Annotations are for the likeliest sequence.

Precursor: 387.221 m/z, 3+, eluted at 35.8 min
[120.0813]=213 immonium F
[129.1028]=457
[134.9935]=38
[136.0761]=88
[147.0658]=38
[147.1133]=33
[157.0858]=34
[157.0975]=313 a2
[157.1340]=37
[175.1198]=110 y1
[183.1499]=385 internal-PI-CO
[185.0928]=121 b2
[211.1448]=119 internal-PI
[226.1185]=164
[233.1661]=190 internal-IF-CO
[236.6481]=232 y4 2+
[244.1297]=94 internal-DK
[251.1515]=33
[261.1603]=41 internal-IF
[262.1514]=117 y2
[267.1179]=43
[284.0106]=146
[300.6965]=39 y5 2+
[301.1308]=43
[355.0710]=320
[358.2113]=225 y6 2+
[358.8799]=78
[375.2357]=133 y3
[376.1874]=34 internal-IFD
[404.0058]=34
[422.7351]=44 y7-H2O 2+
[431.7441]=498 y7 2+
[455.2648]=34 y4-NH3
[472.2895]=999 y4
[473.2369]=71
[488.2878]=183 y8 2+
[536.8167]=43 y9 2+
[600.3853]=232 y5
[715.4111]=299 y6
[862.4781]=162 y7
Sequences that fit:
#1 SPIFDKPLSR - 99%
Molecular formula: C53H86N14O15
Calculated mass: 1158.6397 Da
Explained intensity: 75%
Backbone bonds with an ion: 9 of 9
Protein: Cyclin-dependent kinase 16 (CDK16, Q00536)
Measured neutral mass: 1158.641 Da

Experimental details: The sample under study is from Homo sapiens. The fragments were produced by HCD.